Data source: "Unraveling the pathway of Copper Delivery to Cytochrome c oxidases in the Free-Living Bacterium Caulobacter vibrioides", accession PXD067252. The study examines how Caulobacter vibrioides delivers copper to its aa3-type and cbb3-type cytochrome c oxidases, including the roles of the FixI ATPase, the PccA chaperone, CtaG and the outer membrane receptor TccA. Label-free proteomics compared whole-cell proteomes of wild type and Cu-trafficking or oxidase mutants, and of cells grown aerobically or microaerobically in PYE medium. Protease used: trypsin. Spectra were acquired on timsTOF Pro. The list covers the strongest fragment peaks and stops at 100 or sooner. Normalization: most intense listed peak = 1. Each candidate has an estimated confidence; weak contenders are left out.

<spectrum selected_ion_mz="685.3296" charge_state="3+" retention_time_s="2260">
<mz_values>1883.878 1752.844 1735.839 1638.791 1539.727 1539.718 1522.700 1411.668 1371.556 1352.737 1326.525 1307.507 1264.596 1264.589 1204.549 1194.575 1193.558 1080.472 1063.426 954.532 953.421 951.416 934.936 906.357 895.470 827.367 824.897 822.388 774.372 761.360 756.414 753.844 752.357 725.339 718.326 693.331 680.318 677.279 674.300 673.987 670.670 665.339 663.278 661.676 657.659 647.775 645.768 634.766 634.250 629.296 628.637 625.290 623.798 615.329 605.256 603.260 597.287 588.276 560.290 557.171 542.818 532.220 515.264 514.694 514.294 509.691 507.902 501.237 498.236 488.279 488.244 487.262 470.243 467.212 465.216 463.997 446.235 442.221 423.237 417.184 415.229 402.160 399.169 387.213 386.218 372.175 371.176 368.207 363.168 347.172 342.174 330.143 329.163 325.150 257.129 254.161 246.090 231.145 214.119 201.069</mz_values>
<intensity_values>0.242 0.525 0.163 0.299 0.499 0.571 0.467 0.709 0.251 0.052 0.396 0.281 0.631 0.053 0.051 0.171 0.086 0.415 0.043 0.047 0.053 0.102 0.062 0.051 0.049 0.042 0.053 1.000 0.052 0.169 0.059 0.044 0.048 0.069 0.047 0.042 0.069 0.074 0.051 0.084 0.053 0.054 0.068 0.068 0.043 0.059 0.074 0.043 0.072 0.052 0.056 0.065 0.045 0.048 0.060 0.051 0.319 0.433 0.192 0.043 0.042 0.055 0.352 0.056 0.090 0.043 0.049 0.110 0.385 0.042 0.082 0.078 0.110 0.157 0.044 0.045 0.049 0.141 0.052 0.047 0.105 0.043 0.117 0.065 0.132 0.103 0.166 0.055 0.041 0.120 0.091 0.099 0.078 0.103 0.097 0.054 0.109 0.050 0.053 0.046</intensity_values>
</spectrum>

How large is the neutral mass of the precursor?
2052.967 Da, from (m/z − 1.00728) × 3.

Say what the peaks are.
ion	m/z
internal NV	214.12
internal MN	246.09
y2-H2O	254.16
internal QFA	347.17
y6 2+	363.17
y3-H2O	368.21
internal IEE	372.18
y3	386.22
b4-NH3	399.17
y8-H2O 2+	467.21
b5-NH3	498.24
y4	501.24
b5	515.26
y9-NH3 2+	532.22
y5	588.28
y10 2+	597.29
y11-H2O 2+	623.80
y6	725.34
y13-H2O 2+	761.36
y7	822.39
y8	951.42
y9-NH3	1063.43
y9	1080.47
y10	1193.56
y11	1264.59
y12	1411.67
y13-NH3	1522.70
y13	1539.72
y14	1638.79
y15	1752.84
y16	1883.88

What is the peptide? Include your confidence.
GLMNVQFAIEEPHSDNPR (firm)

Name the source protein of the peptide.
Carbamoyl phosphate synthase large chain (carB, Q9A4D6), residues 836 to 853.

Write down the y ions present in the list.
y3, y4, y5, y6, y7, y8, y9, y10, y11, y12, y13, y14, y15 and y16.

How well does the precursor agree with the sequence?
Theoretical m/z 685.3302; mass error -0.9 ppm.